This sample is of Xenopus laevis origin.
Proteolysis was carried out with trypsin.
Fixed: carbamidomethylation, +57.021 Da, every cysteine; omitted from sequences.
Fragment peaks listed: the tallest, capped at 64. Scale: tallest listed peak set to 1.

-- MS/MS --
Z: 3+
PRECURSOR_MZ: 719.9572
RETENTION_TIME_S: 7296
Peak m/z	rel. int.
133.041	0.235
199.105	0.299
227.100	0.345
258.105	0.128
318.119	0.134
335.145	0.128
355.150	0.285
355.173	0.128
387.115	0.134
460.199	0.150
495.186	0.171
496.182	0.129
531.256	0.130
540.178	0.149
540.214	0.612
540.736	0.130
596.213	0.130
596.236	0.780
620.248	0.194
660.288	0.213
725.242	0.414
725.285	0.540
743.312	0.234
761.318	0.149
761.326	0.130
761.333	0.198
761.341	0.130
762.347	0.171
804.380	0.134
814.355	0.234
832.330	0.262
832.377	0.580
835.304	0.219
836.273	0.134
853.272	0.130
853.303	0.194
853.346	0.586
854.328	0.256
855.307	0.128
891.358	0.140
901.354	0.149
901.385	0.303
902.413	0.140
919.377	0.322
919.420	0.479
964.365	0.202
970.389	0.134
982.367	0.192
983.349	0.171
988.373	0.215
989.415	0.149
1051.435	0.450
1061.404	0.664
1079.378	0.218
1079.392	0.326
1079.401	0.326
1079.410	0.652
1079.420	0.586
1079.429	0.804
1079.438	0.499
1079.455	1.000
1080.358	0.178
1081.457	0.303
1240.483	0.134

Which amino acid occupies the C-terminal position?
R = arginine.

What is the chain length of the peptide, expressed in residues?
It contains 17 residues.

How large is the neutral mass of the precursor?
Mass (neutral) 2156.850 Da, computed as (m/z − 1.00728) × 3.

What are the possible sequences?
VRCDETASCPEQETCCR (confident, 99%)

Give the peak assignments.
{"133.041": "imm(C(cam))", "199.105": "PE-28 internal", "227.100": "PE internal", "258.105": "EQ internal", "318.119": "y2-17", "335.145": "y2", "460.199": "b8^2", "495.186": "y3", "540.214": "b9^2", "596.236": "y4", "620.248": "y9^2", "660.288": "b5", "725.285": "y5", "743.312": "b6-18", "761.326": "b6", "804.380": "a7", "814.355": "b7-18", "832.330": "b14^2", "832.377": "b7", "835.304": "y6-18", "836.273": "y6-17", "853.346": "y6", "901.385": "b8-18", "919.377": "b8", "964.365": "y7-18", "982.367": "y7", "983.349": "b16-18^2", "1051.435": "a9", "1061.404": "b9-18", "1079.429": "b9"}

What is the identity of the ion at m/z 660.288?
The annotation at m/z 660.288 is b5, which stands for the first 5 residues (VRCDE), charge 1+.